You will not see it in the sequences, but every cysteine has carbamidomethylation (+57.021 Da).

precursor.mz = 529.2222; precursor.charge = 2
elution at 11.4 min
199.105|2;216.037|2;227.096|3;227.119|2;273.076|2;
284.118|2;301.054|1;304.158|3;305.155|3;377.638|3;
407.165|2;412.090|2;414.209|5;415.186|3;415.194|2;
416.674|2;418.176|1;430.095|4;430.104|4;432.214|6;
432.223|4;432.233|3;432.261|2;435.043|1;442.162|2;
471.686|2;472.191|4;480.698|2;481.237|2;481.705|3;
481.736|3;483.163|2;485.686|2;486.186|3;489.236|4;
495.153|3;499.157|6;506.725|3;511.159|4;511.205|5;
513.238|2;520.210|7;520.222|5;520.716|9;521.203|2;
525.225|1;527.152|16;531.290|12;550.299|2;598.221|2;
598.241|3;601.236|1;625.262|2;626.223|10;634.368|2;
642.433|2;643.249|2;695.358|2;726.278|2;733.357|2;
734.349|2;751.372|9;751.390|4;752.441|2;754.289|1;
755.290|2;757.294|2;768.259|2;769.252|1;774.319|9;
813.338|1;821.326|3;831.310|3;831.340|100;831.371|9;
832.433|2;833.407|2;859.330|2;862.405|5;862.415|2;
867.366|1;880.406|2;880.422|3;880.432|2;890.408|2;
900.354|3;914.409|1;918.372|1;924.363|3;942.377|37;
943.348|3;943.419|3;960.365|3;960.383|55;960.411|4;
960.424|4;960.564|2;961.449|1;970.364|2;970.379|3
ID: PEGY(ph)VQER (99%)
Formula: C42H65N12O18P
Bonds covered: 6 of 7
Source protein: Green fluorescent protein (GFP, P42212)
Location: 89-96
Species: Aequorea victoria
Order taken from the database: E7-R8
Annotation:
a2: 199.105
y2: 304.158
y6-H2O 2+: 407.165
internal EGY(ph)-H2O: 412.090
y3-H2O: 414.209
y3-NH3: 415.194
internal EGY(ph): 430.104
y3: 432.223
y7-H2O 2+: 471.686
y7-NH3 2+: 472.191
y7 2+: 480.698
a4: 499.157
prec-H2O 2+: 520.210
prec-NH3 2+: 520.716
b4: 527.152
y4: 531.290
b5: 626.223
b6: 754.289
y5-NH3: 757.294
y5: 774.319
y6-H2O: 813.338
y6: 831.340
y7-H2O: 942.377
y7-NH3: 943.348
y7: 960.383

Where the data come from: The sample under study is from Homo sapiens. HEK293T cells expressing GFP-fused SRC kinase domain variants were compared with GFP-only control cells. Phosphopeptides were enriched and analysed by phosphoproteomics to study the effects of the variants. Sample conditions: strain: HEK293T; material: cell lysate; extract: TiO2 phosphopeptide enrichment. Proteolysis: trypsin.